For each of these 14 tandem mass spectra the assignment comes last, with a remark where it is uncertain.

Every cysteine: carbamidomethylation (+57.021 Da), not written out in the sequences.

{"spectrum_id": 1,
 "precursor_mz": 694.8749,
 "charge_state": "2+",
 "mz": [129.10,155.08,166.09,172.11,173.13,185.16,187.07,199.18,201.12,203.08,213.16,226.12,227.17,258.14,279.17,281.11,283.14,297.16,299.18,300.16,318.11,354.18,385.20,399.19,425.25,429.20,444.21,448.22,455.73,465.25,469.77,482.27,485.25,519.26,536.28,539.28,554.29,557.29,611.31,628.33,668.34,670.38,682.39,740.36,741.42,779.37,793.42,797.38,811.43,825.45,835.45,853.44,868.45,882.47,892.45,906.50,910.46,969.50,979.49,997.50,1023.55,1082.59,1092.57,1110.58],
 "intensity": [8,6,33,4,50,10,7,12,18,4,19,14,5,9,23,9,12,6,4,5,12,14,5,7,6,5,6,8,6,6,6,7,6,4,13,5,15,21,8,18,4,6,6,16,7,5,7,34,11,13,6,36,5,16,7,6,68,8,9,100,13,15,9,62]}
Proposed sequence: SLGPQAKEGELIF - secure
Peak assignments:
ion	m/z
y1 +F	166.09
y2 +I	279.17
y7	835.45
y8 +A	906.50
b2 +SL	201.12
b3 +G	258.14
b6 +PQA	554.29
b7 +K	682.39
b8 +E	811.43
b9 +G	868.45
b10 +E	997.50
b11 +L	1110.58
b5-H2O	465.25
b6-H2O	536.28
b8-H2O	793.42
b10-H2O	979.49
b11-H2O	1092.57
a2	173.13
a10	969.50
a11	1082.59
int GP	155.08
int EG	187.07
int LI-CO	199.18
int PQ	226.12
int LI	227.17
int GPQ	283.14
int PQA	297.16
int GEL	300.16
int GPQA	354.18
int PQAK	425.25
int EGEL	429.20
int KEGE	444.21
int PQAKEG	611.31

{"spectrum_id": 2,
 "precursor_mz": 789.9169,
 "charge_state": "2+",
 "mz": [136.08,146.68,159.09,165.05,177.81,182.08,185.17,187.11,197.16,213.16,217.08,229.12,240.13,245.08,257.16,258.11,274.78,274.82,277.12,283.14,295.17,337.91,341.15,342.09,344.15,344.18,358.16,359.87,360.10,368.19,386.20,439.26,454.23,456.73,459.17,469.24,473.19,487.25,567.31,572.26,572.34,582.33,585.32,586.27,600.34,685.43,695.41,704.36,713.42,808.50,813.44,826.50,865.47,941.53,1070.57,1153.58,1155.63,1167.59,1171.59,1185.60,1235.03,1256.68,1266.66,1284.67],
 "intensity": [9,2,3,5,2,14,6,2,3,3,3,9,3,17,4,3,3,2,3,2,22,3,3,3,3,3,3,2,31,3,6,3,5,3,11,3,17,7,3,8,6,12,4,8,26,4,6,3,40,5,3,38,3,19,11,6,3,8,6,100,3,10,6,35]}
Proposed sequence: KQETILLDEDVIY - secure
Peak assignments:
ion	m/z
y1 +Y	182.08
y2 +I	295.17
b2 +KQ	257.16
b3 +E	386.20
b4 +T	487.25
b5 +I	600.34
b6 +L	713.42
b7 +L	826.50
b8 +D	941.53
b9 +E	1070.57
b10 +D	1185.60
b11 +V	1284.67
b2-NH3	240.13
b3-H2O	368.19
b4-H2O	469.24
b5-H2O	582.33
b6-H2O	695.41
b7-H2O	808.50
b10-H2O	1167.59
b11-H2O	1266.66
a5	572.34
a6	685.43
a11	1256.68
int VI-CO	185.17
int VI	213.16
int DE-CO	217.08
int LD	229.12
int DE	245.08
int QE	258.11
int DED-H2O	342.09
int EDV	344.15
int ETI	344.18
int LDE	358.16
int DED	360.10
int DEDV	459.17
int LDED	473.19
Y immonium	136.08

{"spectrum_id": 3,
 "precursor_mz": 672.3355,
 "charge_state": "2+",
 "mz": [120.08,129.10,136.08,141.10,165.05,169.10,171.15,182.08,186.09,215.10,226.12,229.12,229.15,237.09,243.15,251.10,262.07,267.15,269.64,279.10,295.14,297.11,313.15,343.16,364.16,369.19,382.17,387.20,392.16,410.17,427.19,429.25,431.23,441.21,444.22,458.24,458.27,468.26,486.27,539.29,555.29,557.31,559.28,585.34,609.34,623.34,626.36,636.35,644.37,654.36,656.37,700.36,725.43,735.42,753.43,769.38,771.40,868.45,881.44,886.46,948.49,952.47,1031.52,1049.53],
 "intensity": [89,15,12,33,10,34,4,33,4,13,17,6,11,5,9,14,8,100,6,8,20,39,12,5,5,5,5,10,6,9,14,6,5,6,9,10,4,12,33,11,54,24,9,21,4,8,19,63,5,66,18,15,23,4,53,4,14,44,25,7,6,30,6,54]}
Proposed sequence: FFPAGSNKVVDY - secure
Peak assignments:
ion	m/z
y1 +Y	182.08
y2 +D	297.11
y5 +KVV	623.34
y8 +GSN	881.44
y9 +A	952.47
y10 +P	1049.53
b2 +FF	295.14
b9	948.49
y2-H2O	279.10
y10-H2O	1031.52
a2	267.15
int PAG	226.12
int PAGS	313.15
int GSNK	387.20
int PAGSN	427.19
int SNKV	429.25
int PAGSNK	555.29
F immonium	120.08
Y immonium	136.08

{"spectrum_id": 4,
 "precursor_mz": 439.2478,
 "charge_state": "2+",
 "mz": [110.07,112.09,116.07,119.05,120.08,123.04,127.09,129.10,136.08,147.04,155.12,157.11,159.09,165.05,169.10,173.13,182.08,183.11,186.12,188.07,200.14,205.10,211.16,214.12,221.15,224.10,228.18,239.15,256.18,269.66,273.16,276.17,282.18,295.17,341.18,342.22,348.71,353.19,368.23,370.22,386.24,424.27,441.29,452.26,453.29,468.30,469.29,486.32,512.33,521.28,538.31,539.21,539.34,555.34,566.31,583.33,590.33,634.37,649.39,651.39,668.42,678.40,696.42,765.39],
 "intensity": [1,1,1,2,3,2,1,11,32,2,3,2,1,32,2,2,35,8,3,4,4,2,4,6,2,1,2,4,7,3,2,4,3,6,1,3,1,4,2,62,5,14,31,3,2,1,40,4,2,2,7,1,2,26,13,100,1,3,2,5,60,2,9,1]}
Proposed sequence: RVNVNLY - secure
Peak assignments:
ion	m/z
y1 +Y	182.08
y2 +L	295.17
b2 +RV	256.18
b3 +N	370.22
b4 +V	469.29
b5 +N	583.33
b6 +L	696.42
b6²⁺	348.71
b2-NH3	239.15
b3-NH3	353.19
b4-NH3	452.26
b5-NH3	566.31
b6-H2O	678.40
a2	228.18
a3	342.22
a4	441.29
a5	555.34
a6	668.42
int VN-CO	186.12
int VN	214.12
R-NH3 immonium	112.09
Y immonium	136.08

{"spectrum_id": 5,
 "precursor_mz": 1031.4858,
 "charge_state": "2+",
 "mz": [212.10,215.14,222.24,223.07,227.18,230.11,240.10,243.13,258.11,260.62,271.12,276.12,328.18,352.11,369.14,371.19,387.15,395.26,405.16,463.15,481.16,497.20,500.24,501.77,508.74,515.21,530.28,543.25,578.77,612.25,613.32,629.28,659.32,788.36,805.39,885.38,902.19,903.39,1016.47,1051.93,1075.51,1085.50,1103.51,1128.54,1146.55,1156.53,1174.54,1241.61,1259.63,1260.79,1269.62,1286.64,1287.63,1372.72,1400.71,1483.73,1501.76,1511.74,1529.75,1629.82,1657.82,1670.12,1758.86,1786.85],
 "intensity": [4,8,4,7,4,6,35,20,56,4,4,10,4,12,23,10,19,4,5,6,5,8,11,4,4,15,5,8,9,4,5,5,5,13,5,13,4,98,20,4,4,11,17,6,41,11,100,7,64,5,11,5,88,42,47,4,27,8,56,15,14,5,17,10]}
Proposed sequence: EIMREEDISAILEQEEQ - secure
Peak assignments:
ion	m/z
y2 +EQ	276.12
y3 +E	405.16
b2 +EI	243.13
b4 +MR	530.28
b5 +E	659.32
b6 +E	788.36
b7 +D	903.39
b8 +I	1016.47
b8²⁺	508.74
b9 +S	1103.51
b10 +A	1174.54
b11 +I	1287.63
b12 +L	1400.71
b13 +E	1529.75
b14 +Q	1657.82
b15 +E	1786.85
y2-H2O	258.11
y3-H2O	387.15
y4-H2O	515.21
b7-H2O	885.38
b9-H2O	1085.50
b9-H2O²⁺	543.25
b10-H2O	1156.53
b10-H2O²⁺	578.77
b11-H2O	1269.62
b13-H2O	1511.74
a2	215.14
a9	1075.51
a10	1146.55
a11	1259.63
a12	1372.72
a13	1501.76
a14	1629.82
a15	1758.86
int IL	227.18
int LEQ	371.19
int LEQE	500.24

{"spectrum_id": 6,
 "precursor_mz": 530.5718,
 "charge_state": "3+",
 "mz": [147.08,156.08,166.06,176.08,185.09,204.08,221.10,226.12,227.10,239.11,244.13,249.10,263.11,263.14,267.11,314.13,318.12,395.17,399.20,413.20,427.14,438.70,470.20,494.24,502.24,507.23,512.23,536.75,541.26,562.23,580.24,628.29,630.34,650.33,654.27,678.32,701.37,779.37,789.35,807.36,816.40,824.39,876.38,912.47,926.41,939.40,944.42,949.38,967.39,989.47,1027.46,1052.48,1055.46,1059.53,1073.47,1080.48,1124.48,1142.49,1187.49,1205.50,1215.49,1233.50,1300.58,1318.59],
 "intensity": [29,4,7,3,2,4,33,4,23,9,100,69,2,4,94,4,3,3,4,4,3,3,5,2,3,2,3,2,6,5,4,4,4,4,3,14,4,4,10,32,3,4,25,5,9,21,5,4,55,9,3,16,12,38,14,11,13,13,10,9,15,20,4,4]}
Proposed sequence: EHPSEVQHECIPQ - secure
Peak assignments:
ion	m/z
y1 +Q	147.08
y2 +P	244.13
b2 +EH	267.11
b5 +PSE	580.24
b7 +VQ	807.36
b8 +H	944.42
b9 +E	1073.47
b10 +C	1233.50
y2-H2O	226.12
y2-NH3	227.10
b2-H2O	249.10
b5-H2O	562.23
b7-H2O	789.35
b8-H2O	926.41
b9-H2O	1055.46
b10-H2O	1215.49
a2	239.11
a7	779.37
a10	1205.50
int PS	185.09
int PSE	314.13
int QHE	395.17
int PSEV	413.20
int HEC	427.14
int EVQH	494.24
int PSEVQ	541.26
int PSEVQH	678.32

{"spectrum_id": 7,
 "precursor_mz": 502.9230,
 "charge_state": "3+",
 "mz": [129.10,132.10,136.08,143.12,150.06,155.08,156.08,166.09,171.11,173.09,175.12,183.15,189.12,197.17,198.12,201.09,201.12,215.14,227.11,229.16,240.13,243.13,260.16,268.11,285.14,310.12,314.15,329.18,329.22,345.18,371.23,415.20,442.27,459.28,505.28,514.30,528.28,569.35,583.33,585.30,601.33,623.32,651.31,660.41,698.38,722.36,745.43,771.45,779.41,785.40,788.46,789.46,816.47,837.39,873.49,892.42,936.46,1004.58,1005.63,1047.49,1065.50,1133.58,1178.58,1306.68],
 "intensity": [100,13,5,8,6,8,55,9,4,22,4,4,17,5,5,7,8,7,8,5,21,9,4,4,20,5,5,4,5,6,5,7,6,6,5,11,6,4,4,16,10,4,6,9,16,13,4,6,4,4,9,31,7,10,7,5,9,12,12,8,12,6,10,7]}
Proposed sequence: AEKIEVDHGLTSAH - secure
Peak assignments:
ion	m/z
y1 +H	156.08
y2 +A	227.11
y3 +S	314.15
y4 +T	415.20
y5 +L	528.28
y6 +G	585.30
y7 +H	722.36
y8 +D	837.39
y9 +V	936.46
y10 +E	1065.50
y11 +I	1178.58
y12 +K	1306.68
b2 +AE	201.09
b3 +K	329.18
b4 +I	442.27
b7 +EVD	785.40
y10-H2O	1047.49
a2	173.09
int DHG	310.12
int EKI	371.23

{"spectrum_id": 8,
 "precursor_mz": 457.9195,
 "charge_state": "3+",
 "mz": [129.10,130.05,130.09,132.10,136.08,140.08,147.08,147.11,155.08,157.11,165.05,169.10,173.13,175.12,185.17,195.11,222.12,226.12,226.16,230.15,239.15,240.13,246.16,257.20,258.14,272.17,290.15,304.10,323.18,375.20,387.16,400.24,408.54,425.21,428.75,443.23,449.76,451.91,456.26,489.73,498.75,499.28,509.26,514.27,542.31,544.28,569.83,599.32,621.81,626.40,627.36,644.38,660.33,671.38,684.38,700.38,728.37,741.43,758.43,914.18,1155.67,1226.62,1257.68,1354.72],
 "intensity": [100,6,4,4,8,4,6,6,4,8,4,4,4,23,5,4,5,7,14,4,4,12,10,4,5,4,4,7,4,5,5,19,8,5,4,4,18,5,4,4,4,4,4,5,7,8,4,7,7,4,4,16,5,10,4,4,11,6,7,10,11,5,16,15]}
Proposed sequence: KRGAEGEIREAR - secure
Peak assignments:
ion	m/z
y1 +R	175.12
y2 +A	246.16
y3 +E	375.20
y5 +IR	644.38
y10²⁺	544.28
b5	542.31
b6 +G	599.32
b7 +E	728.37
b9²⁺ +IR	499.28
y1-H2O	157.11
y4-NH3	514.27
y5-NH3	627.36
y11-NH3	1226.62
a7	700.38
int GEIR	456.26

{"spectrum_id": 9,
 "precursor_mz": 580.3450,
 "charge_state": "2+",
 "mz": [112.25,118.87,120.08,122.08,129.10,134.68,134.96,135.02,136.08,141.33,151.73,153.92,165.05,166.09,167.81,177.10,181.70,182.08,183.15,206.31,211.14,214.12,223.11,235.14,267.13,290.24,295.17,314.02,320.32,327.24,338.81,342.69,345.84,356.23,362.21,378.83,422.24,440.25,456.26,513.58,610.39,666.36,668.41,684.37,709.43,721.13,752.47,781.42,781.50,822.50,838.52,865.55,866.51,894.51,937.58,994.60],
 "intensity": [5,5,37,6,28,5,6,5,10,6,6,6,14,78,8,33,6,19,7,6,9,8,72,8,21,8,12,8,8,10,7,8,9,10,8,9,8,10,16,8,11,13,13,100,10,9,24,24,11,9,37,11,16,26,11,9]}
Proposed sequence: KVVNIGGLGVGF - secure
Peak assignments:
ion	m/z
y1 +F	166.09
y2 +G	223.11
b3 +KVV	327.24
b7	668.41
b8 +L	781.50
b9 +G	838.52
b10 +V	937.58
b11 +G	994.60
b2-NH3	211.14
int GVG	214.12
F immonium	120.08

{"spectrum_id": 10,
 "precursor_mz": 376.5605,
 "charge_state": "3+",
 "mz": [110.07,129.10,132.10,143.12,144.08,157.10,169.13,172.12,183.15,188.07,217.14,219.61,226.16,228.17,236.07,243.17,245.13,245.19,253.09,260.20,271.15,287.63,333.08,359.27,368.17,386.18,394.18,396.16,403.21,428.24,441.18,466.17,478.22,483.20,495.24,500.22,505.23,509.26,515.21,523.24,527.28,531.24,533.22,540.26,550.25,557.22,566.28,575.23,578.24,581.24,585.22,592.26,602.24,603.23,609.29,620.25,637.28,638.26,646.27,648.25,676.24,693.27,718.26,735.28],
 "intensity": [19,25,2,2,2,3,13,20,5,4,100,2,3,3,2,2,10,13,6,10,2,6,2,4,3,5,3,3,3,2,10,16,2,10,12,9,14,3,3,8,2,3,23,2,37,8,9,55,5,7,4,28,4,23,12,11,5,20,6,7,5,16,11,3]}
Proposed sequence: SPKVDELVKL - uncertain
Peak assignments:
ion	m/z
y1 +L	132.10
y2 +K	260.20
y3 +V	359.27
b3²⁺ +SPK	157.10
b5 +VD	527.28
y2-NH3	243.17

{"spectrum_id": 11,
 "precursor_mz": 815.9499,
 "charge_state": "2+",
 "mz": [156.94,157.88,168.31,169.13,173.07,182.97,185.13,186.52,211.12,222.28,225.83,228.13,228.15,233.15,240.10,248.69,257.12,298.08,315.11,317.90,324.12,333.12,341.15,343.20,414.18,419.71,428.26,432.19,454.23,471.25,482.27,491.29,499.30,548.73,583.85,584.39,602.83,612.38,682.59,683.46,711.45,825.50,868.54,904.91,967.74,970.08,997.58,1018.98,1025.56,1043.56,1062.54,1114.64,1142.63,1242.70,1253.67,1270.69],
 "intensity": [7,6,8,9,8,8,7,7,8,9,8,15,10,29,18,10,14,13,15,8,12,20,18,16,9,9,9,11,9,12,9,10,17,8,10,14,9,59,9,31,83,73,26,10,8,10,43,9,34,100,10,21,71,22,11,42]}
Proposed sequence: ARVTALVNW[Dioxidation]VQQTL - probable
Peak assignments:
ion	m/z
y2 +TL	233.15
b2 +AR	228.15
b4 +VT	428.26
b5 +A	499.30
b6 +L	612.38
b7 +V	711.45
b8 +N	825.50
b9 +W[Dioxidation]	1043.56
b10 +V	1142.63
b11 +Q	1270.69
y3-H2O	343.20
y4-H2O	471.25
b2-NH3	211.12
b5-NH3	482.27
b9-H2O	1025.56
b11-NH3	1253.67
a6	584.39
a7	683.46
a10	1114.64
a11	1242.70
int AL	185.13
int VQ	228.13
int QQ	257.12
int NW[Dioxidation]	333.12
int VNW[Dioxidation]	432.19

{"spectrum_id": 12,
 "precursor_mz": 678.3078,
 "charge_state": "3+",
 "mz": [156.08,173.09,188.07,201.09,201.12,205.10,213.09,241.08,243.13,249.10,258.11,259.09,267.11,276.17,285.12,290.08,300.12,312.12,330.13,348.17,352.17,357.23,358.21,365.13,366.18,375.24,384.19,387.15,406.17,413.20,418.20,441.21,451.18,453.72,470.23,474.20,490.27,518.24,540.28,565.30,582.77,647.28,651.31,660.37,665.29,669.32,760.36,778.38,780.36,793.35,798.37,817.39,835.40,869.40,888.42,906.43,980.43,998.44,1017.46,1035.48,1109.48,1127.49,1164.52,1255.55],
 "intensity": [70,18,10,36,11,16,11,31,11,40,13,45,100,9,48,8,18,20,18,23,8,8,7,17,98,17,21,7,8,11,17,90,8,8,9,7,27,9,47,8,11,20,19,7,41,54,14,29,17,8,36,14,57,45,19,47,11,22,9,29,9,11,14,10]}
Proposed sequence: EHVPSDIGAEEAEEVGVEH - secure
Peak assignments:
ion	m/z
y1 +H	156.08
y2 +E	285.12
y3 +V	384.19
y4 +G	441.21
y5 +V	540.28
y6 +E	669.32
y7 +E	798.37
y8 +A	869.40
y9 +E	998.44
y10 +E	1127.49
y12 +GA	1255.55
b2 +EH	267.11
b3 +V	366.18
b6 +PSD	665.29
b7 +I	778.38
b8 +G	835.40
b8²⁺	418.20
b9 +A	906.43
b9²⁺	453.72
b10 +E	1035.48
b10²⁺	518.24
b11 +E	1164.52
b11²⁺	582.77
y6-H2O	651.31
y7-H2O	780.36
y9-H2O	980.43
y10-H2O	1109.48
b2-H2O	249.10
b3-H2O	348.17
b6-H2O	647.28
b7-H2O	760.36
b8-H2O	817.39
b9-H2O	888.42
b10-H2O	1017.46
int AE-CO	173.09
int AE	201.09
int EE-H2O	241.08
int GAE	258.11
int EE	259.09
int PSD	300.12
int AEE-H2O	312.12
int AEE	330.13
int GAEE	387.15
int PSDI	413.20
int PSDIG	470.23

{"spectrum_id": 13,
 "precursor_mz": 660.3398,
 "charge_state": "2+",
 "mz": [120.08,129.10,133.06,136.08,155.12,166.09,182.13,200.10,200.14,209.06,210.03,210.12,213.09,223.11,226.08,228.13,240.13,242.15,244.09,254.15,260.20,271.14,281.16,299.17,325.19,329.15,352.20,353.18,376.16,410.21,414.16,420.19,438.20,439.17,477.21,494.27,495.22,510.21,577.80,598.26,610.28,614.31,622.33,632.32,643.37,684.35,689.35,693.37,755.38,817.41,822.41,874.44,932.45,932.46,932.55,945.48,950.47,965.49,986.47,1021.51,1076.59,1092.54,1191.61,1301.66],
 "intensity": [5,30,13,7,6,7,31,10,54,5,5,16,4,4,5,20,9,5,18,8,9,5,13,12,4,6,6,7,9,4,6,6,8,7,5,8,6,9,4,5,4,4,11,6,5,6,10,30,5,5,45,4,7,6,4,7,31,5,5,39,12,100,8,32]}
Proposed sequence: QVAAQEAQRATF - secure
Peak assignments:
ion	m/z
y1 +F	166.09
y4 +RAT	494.27
y5 +Q	622.33
y6 +A	693.37
y7 +E	822.41
y8 +Q	950.47
y9 +A	1021.51
y10 +A	1092.54
y11 +V	1191.61
b2 +QV	228.13
b3 +A	299.17
b11²⁺	577.80
y8-H2O	932.46
b2-H2O	210.12
b3-H2O	281.16
b4-H2O	352.20
b4-NH3	353.18
b6-NH3	610.28
b9-NH3	965.49
a2	200.14
int AQ	200.10
int VAA	242.15
int AAQ	271.14
int AQE	329.15
F immonium	120.08

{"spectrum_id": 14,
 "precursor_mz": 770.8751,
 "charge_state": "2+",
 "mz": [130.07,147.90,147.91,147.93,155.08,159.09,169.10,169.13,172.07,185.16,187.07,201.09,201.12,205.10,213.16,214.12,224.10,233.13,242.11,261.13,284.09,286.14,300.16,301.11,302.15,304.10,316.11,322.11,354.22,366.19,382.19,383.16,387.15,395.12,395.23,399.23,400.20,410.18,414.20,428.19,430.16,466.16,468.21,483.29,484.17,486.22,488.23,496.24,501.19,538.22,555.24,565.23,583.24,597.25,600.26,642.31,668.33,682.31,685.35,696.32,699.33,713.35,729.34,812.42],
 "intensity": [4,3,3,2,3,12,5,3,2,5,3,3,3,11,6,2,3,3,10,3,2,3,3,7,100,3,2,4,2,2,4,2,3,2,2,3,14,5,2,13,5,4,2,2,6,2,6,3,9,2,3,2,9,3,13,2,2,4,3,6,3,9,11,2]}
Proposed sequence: IVNGEEAVPGSWPW - secure
Peak assignments:
ion	m/z
y1 +W	205.10
y2 +P	302.15
y3 +W	488.23
y6 +PGS	729.34
b2 +IV	213.16
b6	642.31
b7 +A	713.35
b8 +V	812.42
b5-NH3	496.24
b7-NH3	696.32
a2	185.16
a7	685.35
int PG	155.08
int NG	172.07
int GE	187.07
int EA	201.09
int VN	214.12
int PGS-H2O	224.10
int PGS	242.11
int EAV	300.16
int NGE	301.11
int GEE	316.11
int GEEA	387.15
int PGSW	428.19
int NGEE	430.16
W immonium	159.09

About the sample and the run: Source organism: Caenorhabditis elegans. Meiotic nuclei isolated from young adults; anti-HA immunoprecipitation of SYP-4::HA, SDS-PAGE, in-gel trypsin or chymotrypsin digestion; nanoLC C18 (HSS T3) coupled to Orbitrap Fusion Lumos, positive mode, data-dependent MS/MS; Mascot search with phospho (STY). Enzyme used for proteolysis: chymotrypsin.